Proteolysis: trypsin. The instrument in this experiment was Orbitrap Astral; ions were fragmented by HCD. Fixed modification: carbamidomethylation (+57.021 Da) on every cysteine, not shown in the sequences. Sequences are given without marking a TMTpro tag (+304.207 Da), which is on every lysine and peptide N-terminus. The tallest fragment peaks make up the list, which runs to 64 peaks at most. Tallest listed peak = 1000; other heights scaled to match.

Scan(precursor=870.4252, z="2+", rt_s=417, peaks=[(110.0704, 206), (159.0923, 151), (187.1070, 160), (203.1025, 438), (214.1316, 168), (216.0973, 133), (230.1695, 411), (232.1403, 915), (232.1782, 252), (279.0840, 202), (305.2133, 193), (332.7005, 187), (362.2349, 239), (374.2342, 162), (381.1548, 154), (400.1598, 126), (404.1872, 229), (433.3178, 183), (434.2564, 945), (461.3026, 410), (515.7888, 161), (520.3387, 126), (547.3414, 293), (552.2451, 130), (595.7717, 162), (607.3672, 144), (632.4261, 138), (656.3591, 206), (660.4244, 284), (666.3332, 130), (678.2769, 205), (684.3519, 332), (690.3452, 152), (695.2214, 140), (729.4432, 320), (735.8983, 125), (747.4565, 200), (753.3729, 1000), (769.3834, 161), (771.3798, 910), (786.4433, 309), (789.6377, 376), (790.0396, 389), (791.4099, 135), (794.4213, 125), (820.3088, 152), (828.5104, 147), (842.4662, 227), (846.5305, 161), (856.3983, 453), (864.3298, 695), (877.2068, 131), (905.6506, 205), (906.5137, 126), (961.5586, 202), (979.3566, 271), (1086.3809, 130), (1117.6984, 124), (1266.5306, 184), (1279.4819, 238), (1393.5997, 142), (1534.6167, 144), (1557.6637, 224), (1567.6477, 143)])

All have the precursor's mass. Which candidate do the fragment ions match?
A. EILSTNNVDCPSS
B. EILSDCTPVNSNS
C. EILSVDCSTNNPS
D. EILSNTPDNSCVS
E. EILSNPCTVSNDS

The answer is EILSVDCSTNNPS, option C. b and y ions with a match: 4 for A, 4 for B, 7 for C, 4 for D and 4 for E.

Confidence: 99%
Explained peaks:
203.1025: y_2
305.2133: cleaved tag
434.2564: b_1
547.3414: b_2
632.4261: a_3
660.4244: b_3
729.4432: b_4-H2O
747.4565: b_4
828.5104: b_5-H2O
846.5305: b_5
961.5586: b_6